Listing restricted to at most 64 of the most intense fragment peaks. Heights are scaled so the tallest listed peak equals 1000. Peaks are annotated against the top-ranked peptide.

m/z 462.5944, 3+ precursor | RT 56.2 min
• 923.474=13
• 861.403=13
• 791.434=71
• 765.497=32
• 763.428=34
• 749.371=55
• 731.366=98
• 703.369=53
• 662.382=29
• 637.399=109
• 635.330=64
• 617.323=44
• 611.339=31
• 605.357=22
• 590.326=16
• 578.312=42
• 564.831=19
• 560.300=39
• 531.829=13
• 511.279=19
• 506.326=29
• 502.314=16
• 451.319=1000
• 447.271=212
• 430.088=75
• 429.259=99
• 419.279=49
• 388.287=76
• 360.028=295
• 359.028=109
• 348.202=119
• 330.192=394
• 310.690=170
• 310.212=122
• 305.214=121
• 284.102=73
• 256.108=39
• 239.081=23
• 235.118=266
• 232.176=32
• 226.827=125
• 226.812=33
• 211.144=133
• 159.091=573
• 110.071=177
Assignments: 451.32: y(1), 159.09: imm. W, 330.19: b(3)-H2O, 235.12: b(2), 447.27: b(4), 110.07: imm. H, 310.69: y(2)-NH3 2+, 211.14: internal PL, 310.21: internal PLV, 305.21: cleaved tag, 348.20: b(3), 637.40: y(2), 429.26: b(4)-H2O, 731.37: b(7)-H2O, 791.43: y(4)-NH3, 635.33: b(6), 749.37: b(7), 419.28: a(4), 617.32: b(6)-H2O, 578.31: b(5), 560.30: b(5)-H2O, 511.28: y(6)-NH3 2+
Match: HPLVMGNWK(+304.21), probability 99%
Mods: a TMTpro tag on K9; Molecular formula: C58[13C]7H101N15[15N]2O14S; Precursor mass error: +0.3 ppm; Matched intensity: 77%; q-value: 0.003; Measured neutral mass: 1384.761 Da; Order not fixed by the main ion series: H1-P2

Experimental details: Protein cleavage by trypsin. Mass spectrometer: Orbitrap Fusion Lumos.